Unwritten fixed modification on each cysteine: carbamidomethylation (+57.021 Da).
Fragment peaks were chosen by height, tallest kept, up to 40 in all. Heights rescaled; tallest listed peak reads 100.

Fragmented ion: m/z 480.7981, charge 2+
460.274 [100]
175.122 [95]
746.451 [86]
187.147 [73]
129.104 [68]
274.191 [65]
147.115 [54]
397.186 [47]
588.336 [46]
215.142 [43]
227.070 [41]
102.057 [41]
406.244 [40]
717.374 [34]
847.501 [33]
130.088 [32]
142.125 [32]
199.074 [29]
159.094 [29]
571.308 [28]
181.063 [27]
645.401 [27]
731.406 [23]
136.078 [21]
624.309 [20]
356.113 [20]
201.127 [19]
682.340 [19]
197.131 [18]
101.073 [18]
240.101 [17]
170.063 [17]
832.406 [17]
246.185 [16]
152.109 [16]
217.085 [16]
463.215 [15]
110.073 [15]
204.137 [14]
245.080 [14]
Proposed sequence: LTTSQALVK, confident
PTMs: none | Molecular formula: C42H77N11O14 | Error: +17.2 ppm | Intensity explained: 34% | Cleavages seen: 5 of 8 | Protein: 3D-(3,5/4)-trihydroxycyclohexane-1,2-dione acylhydrolase (Decyclizing) (iolD, A0A1D2LCV4) | Residues: 6-14 | Taxon: Brochothrix thermosphacta | Order taken from the database: S4-L7
Interpreted peaks:
101.073: immonium Q
129.104: y1-18
130.088: y1-17
147.115: y1
187.147: a2
197.131: b2-18
215.142: b2
246.185: y2
645.401: y6
746.451: y7
847.501: y8

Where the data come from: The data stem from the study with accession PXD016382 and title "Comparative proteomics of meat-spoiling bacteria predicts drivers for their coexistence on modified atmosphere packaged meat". Sample details: material: bacterial cells; medium: meat simulation medium; time: exponential growth phase. Digestion enzyme: trypsin. The instrument in this experiment was Q Exactive HF-X; ions were fragmented by HCD.